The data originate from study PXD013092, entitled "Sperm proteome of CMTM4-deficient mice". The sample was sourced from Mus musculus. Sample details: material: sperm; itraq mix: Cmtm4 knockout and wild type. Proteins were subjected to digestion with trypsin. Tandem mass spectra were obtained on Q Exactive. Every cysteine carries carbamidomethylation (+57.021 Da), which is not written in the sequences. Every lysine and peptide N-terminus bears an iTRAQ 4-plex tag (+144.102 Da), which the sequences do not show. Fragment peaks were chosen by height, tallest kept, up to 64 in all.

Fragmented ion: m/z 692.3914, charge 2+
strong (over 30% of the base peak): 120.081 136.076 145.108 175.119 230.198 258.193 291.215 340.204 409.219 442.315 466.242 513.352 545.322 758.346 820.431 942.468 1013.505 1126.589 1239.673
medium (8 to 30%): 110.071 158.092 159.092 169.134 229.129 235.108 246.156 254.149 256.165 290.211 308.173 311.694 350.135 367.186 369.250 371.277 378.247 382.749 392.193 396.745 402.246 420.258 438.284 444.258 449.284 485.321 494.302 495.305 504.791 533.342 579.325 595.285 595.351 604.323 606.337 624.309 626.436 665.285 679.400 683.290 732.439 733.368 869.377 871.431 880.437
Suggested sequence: LIAAIYADYAR
Reliability: almost certain
Chemical formula: C62[13C]3H102N15[15N]O17; Precursor error: +0.2 ppm; Cleavages seen: 9 of 10; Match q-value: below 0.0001; Source protein: WD repeat-containing protein 11 (Wdr11, Q8K1X1); Taxon: Mus musculus; Order not shown by the fragments: A7-D8
Peaks accounted for:
m/z 175.119: y1
m/z 246.156: y2
m/z 409.219: y3
m/z 595.285: y5
m/z 758.346: y6
m/z 871.431: y7
m/z 942.468: y8
m/z 1013.505: y9
m/z 1126.589: y10
m/z 258.193: b1
m/z 371.277: b2
m/z 442.315: b3
m/z 513.352: b4
m/z 626.436: b5
m/z 158.092: y1-NH3
m/z 229.129: y2-NH3
m/z 392.193: y3-NH3
m/z 230.198: a1
m/z 235.108: int YA
m/z 256.165: int IAA
m/z 350.135: int YAD
m/z 369.250: int IAAI
m/z 136.076: imm(Y)
m/z 145.108: tag ion